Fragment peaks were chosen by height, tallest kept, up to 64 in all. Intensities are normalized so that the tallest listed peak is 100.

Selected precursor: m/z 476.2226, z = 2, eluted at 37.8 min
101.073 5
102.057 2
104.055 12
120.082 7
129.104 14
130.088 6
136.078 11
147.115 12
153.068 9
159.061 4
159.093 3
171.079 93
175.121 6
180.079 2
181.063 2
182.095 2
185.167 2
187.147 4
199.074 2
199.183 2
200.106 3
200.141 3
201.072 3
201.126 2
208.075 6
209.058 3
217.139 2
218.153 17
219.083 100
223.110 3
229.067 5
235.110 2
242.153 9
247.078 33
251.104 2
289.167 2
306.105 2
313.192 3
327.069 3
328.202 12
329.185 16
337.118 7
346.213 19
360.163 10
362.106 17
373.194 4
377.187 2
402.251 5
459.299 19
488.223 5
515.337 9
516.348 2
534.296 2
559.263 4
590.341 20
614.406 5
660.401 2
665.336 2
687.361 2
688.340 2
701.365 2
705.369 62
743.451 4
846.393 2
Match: DMDMIQAK (confidence 0.99)
Theoretical neutral mass: 950.4201 Da; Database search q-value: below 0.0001; Measured neutral mass: 950.431 Da
Peak identities:
* 101.07 = imm Q
* 104.06 = imm M
* 129.10 = y1-H2O
* 130.09 = y1-NH3
* 147.12 = y1
* 200.11 = int QA
* 200.14 = y2-H2O
* 201.13 = y2-NH3
* 218.15 = y2
* 219.08 = a2
* 229.07 = b2-H2O
* 242.15 = int IQ
* 247.08 = b2
* 313.19 = int IQA
* 328.20 = y3-H2O
* 329.19 = y3-NH3
* 346.21 = y3
* 360.16 = int DMI
* 362.11 = b3
* 373.19 = int MIQ
* 459.30 = y4
* 488.22 = int DMIQ
* 590.34 = y5
* 687.36 = y6-H2O
* 688.34 = y6-NH3
* 705.37 = y6

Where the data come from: Recorded for this sample: material: bacterial cells; medium: meat simulation medium; time: exponential growth phase. Peptides were produced with trypsin as the protease. Fragment spectra were generated by HCD and measured on Q Exactive HF-X.